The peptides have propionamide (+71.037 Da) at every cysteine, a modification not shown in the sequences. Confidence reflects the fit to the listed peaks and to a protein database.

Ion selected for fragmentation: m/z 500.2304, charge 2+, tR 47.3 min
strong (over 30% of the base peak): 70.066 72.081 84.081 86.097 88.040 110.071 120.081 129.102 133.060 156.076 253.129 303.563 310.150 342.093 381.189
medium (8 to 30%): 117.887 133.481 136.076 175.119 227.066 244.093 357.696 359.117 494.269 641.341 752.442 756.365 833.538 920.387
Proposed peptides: {"DQDFLAGPH": 0.99}
Formula: C44H62N12O15
Theoretical neutral mass: 998.4458 Da
Precursor mass error: +0.5 ppm
Share of listed intensity explained: 65%
Backbone bonds with an ion: 7 of 8
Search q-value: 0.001
Precursor neutral mass: 998.446 Da
Cleavage: one end was not made by the enzyme
Stretches of unproven order: D1-Q2
Identified fragments: imm. L/I = 86.097, y4 = 381.189, imm. P = 70.066, y3 = 310.150, imm. F = 120.081, y2 = 253.129, a1 = 88.040, imm. H = 110.071, y1 = 156.076, b3-NH3 = 342.093, b2 = 244.093, y7 = 756.365, b2-NH3 = 227.066, y6 = 641.341, y5 = 494.269, b3 = 359.117

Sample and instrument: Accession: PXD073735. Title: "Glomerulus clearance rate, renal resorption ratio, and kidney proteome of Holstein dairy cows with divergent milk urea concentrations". Biological source: Bos taurus. The sample: strain: German Holstein; material: kidney cortex and medulla; medium: total mixed ration, 15% crude protein. For digestion, trypsin was used. These spectra were measured on Q Exactive HF.